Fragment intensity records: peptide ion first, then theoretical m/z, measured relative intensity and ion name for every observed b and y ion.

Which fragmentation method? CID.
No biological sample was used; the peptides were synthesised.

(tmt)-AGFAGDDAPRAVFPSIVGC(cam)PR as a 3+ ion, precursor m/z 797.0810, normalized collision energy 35
{"mz": 301.21, "int": 3} <b1>,
{"mz": 489.22, "int": 1} <y4>,
{"mz": 505.30, "int": 3} <b3>,
{"mz": 576.33, "int": 1} <b4>,
{"mz": 588.29, "int": 1} <y5>,
{"mz": 594.30, "int": 3} <b10++>,
{"mz": 633.36, "int": 1} <b5>,
{"mz": 679.36, "int": 2} <b12++>,
{"mz": 679.87, "int": 2} <y12++>,
{"mz": 701.38, "int": 1} <y6>,
{"mz": 728.40, "int": 7} <y13++>,
{"mz": 748.38, "int": 38} <b6>,
{"mz": 752.89, "int": 2} <b13++>,
{"mz": 763.92, "int": 100} <y14++>,
{"mz": 821.43, "int": 39} <y15++>,
{"mz": 844.93, "int": 3} <b15++>,
{"mz": 863.41, "int": 52} <b7>,
{"mz": 878.94, "int": 1} <y16++>,
{"mz": 885.46, "int": 8} <y8>,
{"mz": 901.48, "int": 5} <b16++>,
{"mz": 907.45, "int": 3} <y17++>,
{"mz": 934.45, "int": 8} <b8>,
{"mz": 942.97, "int": 2} <y18++>,
{"mz": 951.01, "int": 4} <b17++>,
{"mz": 979.52, "int": 3} <b18++>,
{"mz": 1016.51, "int": 3} <y19++>,
{"mz": 1032.53, "int": 3} <y9>,
{"mz": 1045.02, "int": 8} <y20++>,
{"mz": 1059.54, "int": 4} <b19++>,
{"mz": 1108.06, "int": 2} <b20++>,
{"mz": 1131.60, "int": 2} <y10>,
{"mz": 1202.64, "int": 4} <y11>

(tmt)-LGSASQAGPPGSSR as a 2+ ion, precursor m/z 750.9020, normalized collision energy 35
{"mz": 262.15, "int": 2} <y2>,
{"mz": 343.25, "int": 31} <b1>,
{"mz": 349.18, "int": 3} <y3>,
{"mz": 400.28, "int": 15} <b2>,
{"mz": 406.20, "int": 5} <y4>,
{"mz": 487.31, "int": 30} <b3>,
{"mz": 503.26, "int": 10} <y5>,
{"mz": 558.34, "int": 28} <b4>,
{"mz": 600.31, "int": 42} <y6>,
{"mz": 645.38, "int": 24} <b5>,
{"mz": 657.33, "int": 58} <y7>,
{"mz": 728.37, "int": 43} <y8>,
{"mz": 773.44, "int": 46} <b6>,
{"mz": 844.47, "int": 63} <b7>,
{"mz": 856.43, "int": 15} <y9>,
{"mz": 901.49, "int": 100} <b8>,
{"mz": 943.46, "int": 38} <y10>,
{"mz": 998.55, "int": 8} <b9>,
{"mz": 1014.50, "int": 22} <y11>,
{"mz": 1095.60, "int": 2} <b10>,
{"mz": 1101.53, "int": 18} <y12>,
{"mz": 1152.62, "int": 8} <b11>,
{"mz": 1158.55, "int": 93} <y13>,
{"mz": 1239.65, "int": 5} <b12>,
{"mz": 1326.69, "int": 15} <b13>

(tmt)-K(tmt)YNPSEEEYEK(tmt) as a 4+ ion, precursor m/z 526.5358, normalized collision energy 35
{"mz": 253.16, "int": 2} <y2++>,
{"mz": 334.69, "int": 37} <y3++>,
{"mz": 375.75, "int": 8} <b2++>,
{"mz": 376.28, "int": 67} <y1>,
{"mz": 399.22, "int": 10} <y4++>,
{"mz": 432.77, "int": 19} <b3++>,
{"mz": 463.74, "int": 10} <y5++>,
{"mz": 481.30, "int": 4} <b4++>,
{"mz": 505.32, "int": 100} <y2>,
{"mz": 571.77, "int": 4} <y7++>,
{"mz": 589.33, "int": 29} <b6++>,
{"mz": 653.86, "int": 12} <b7++>,
{"mz": 668.38, "int": 46} <y3>,
{"mz": 718.38, "int": 48} <b8++>,
{"mz": 797.42, "int": 4} <y4>,
{"mz": 799.91, "int": 15} <b9++>

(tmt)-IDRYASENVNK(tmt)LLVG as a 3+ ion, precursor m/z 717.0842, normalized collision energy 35
{"mz": 458.28, "int": 44} <b2>,
{"mz": 468.26, "int": 11} <b6++>,
{"mz": 532.78, "int": 100} <b7++>,
{"mz": 589.80, "int": 56} <b8++>,
{"mz": 614.38, "int": 22} <b3>,
{"mz": 639.34, "int": 33} <b9++>,
{"mz": 686.90, "int": 56} <y11++>,
{"mz": 696.36, "int": 44} <b10++>,
{"mz": 758.53, "int": 22} <y5>,
{"mz": 846.49, "int": 100} <y13++>,
{"mz": 872.58, "int": 56} <y6>,
{"mz": 874.99, "int": 44} <b11++>,
{"mz": 904.00, "int": 11} <y14++>,
{"mz": 931.53, "int": 67} <b12++>,
{"mz": 971.65, "int": 11} <y7>,
{"mz": 988.07, "int": 56} <b13++>,
{"mz": 1085.69, "int": 33} <y8>

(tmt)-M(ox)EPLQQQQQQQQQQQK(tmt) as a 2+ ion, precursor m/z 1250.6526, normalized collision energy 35
{"mz": 376.28, "int": 12} <y1>,
{"mz": 377.21, "int": 8} <b1>,
{"mz": 504.33, "int": 19} <y2>,
{"mz": 506.25, "int": 31} <b2>,
{"mz": 603.30, "int": 4} <b3>,
{"mz": 632.39, "int": 31} <y3>,
{"mz": 716.39, "int": 19} <b4>,
{"mz": 760.45, "int": 42} <y4>,
{"mz": 844.44, "int": 19} <b5>,
{"mz": 888.51, "int": 46} <y5>,
{"mz": 892.96, "int": 4} <y12++>,
{"mz": 972.50, "int": 31} <b6>,
{"mz": 998.03, "int": 15} <y14++>,
{"mz": 1016.57, "int": 73} <y6>,
{"mz": 1062.55, "int": 8} <y15++>,
{"mz": 1100.56, "int": 38} <b7>,
{"mz": 1144.63, "int": 62} <y7>,
{"mz": 1228.62, "int": 35} <b8>,
{"mz": 1272.69, "int": 50} <y8>,
{"mz": 1356.68, "int": 23} <b9>,
{"mz": 1400.74, "int": 46} <y9>,
{"mz": 1484.74, "int": 38} <b10>,
{"mz": 1528.80, "int": 46} <y10>,
{"mz": 1612.80, "int": 31} <b11>,
{"mz": 1656.86, "int": 50} <y11>,
{"mz": 1740.85, "int": 23} <b12>,
{"mz": 1784.92, "int": 38} <y12>,
{"mz": 1868.91, "int": 12} <b13>,
{"mz": 1995.06, "int": 100} <y14>,
{"mz": 1996.97, "int": 19} <b14>

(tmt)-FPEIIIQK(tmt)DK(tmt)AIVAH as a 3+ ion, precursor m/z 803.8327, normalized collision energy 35
{"mz": 326.18, "int": 4} <y3>,
{"mz": 377.24, "int": 29} <b1>,
{"mz": 510.30, "int": 2} <y5>,
{"mz": 603.33, "int": 12} <b3>,
{"mz": 670.43, "int": 4} <y8++>,
{"mz": 714.45, "int": 15} <b8++>,
{"mz": 716.42, "int": 12} <b4>,
{"mz": 734.46, "int": 8} <y9++>,
{"mz": 771.97, "int": 56} <b9++>,
{"mz": 791.00, "int": 2} <y10++>,
{"mz": 829.50, "int": 12} <b5>,
{"mz": 847.54, "int": 4} <y11++>,
{"mz": 867.56, "int": 38} <y6>,
{"mz": 904.08, "int": 40} <y12++>,
{"mz": 942.59, "int": 8} <b6>,
{"mz": 950.60, "int": 17} <b10++>,
{"mz": 968.60, "int": 2} <y13++>,
{"mz": 982.59, "int": 6} <y7>,
{"mz": 986.12, "int": 19} <b11++>,
{"mz": 1017.13, "int": 63} <y14++>,
{"mz": 1042.66, "int": 29} <b12++>,
{"mz": 1070.64, "int": 4} <b7>,
{"mz": 1092.19, "int": 35} <b13++>,
{"mz": 1127.71, "int": 100} <b14++>,
{"mz": 1339.85, "int": 2} <y8>,
{"mz": 1542.93, "int": 6} <b9>

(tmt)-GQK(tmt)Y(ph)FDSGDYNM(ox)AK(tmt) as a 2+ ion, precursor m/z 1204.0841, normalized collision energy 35
{"mz": 376.28, "int": 7} <y1>,
{"mz": 415.25, "int": 2} <b2>,
{"mz": 447.31, "int": 5} <y2>,
{"mz": 594.35, "int": 3} <y3>,
{"mz": 696.82, "int": 1} <y10++>,
{"mz": 708.39, "int": 5} <y4>,
{"mz": 768.86, "int": 1} <b9++>,
{"mz": 772.51, "int": 7} <b3>,
{"mz": 850.39, "int": 2} <b10++>,
{"mz": 871.45, "int": 49} <y5>,
{"mz": 907.41, "int": 2} <b11++>,
{"mz": 980.93, "int": 2} <b12++>,
{"mz": 986.48, "int": 4} <y6>,
{"mz": 996.96, "int": 5} <y12++>,
{"mz": 1015.54, "int": 7} <b4>,
{"mz": 1016.45, "int": 3} <b13++>,
{"mz": 1043.50, "int": 9} <y7>,
{"mz": 1130.53, "int": 69} <y8>,
{"mz": 1245.56, "int": 4} <y9>,
{"mz": 1277.63, "int": 100} <b6>,
{"mz": 1364.67, "int": 2} <b7>,
{"mz": 1392.63, "int": 5} <y10>,
{"mz": 1421.69, "int": 3} <b8>,
{"mz": 1536.71, "int": 65} <b9>,
{"mz": 1635.66, "int": 2} <y11>,
{"mz": 1699.78, "int": 5} <b10>,
{"mz": 1813.82, "int": 3} <b11>,
{"mz": 1960.86, "int": 2} <b12>

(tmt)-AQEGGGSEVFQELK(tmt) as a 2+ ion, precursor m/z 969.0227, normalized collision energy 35
{"mz": 301.21, "int": 17} <b1>,
{"mz": 376.28, "int": 55} <y1>,
{"mz": 429.27, "int": 37} <b2>,
{"mz": 489.36, "int": 71} <y2>,
{"mz": 558.31, "int": 68} <b3>,
{"mz": 615.33, "int": 21} <b4>,
{"mz": 618.40, "int": 36} <y3>,
{"mz": 633.35, "int": 1} <y9++>,
{"mz": 672.35, "int": 21} <b5>,
{"mz": 690.37, "int": 1} <y11++>,
{"mz": 729.37, "int": 33} <b6>,
{"mz": 746.46, "int": 38} <y4>,
{"mz": 816.40, "int": 21} <b7>,
{"mz": 893.53, "int": 85} <y5>,
{"mz": 945.45, "int": 80} <b8>,
{"mz": 992.60, "int": 47} <y6>,
{"mz": 1044.52, "int": 70} <b9>,
{"mz": 1121.64, "int": 19} <y7>,
{"mz": 1191.58, "int": 47} <b10>,
{"mz": 1208.67, "int": 22} <y8>,
{"mz": 1265.69, "int": 21} <y9>,
{"mz": 1319.64, "int": 40} <b11>,
{"mz": 1322.72, "int": 23} <y10>,
{"mz": 1379.74, "int": 100} <y11>,
{"mz": 1448.69, "int": 76} <b12>,
{"mz": 1508.78, "int": 32} <y12>,
{"mz": 1561.77, "int": 57} <b13>,
{"mz": 1636.84, "int": 19} <y13>

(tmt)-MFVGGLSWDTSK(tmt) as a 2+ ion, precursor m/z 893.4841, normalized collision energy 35
{"mz": 361.21, "int": 24} <b1>,
{"mz": 376.28, "int": 21} <y1>,
{"mz": 463.31, "int": 10} <y2>,
{"mz": 508.28, "int": 44} <b2>,
{"mz": 564.36, "int": 90} <y3>,
{"mz": 607.35, "int": 42} <b3>,
{"mz": 664.37, "int": 19} <b4>,
{"mz": 679.38, "int": 22} <y4>,
{"mz": 721.39, "int": 26} <b5>,
{"mz": 834.47, "int": 40} <b6>,
{"mz": 865.46, "int": 54} <y5>,
{"mz": 921.51, "int": 19} <b7>,
{"mz": 952.49, "int": 49} <y6>,
{"mz": 1065.58, "int": 13} <y7>,
{"mz": 1107.59, "int": 7} <b8>,
{"mz": 1122.60, "int": 24} <y8>,
{"mz": 1179.62, "int": 87} <y9>,
{"mz": 1222.61, "int": 100} <b9>,
{"mz": 1278.69, "int": 34} <y10>,
{"mz": 1323.66, "int": 6} <b10>,
{"mz": 1410.69, "int": 7} <b11>,
{"mz": 1425.76, "int": 30} <y11>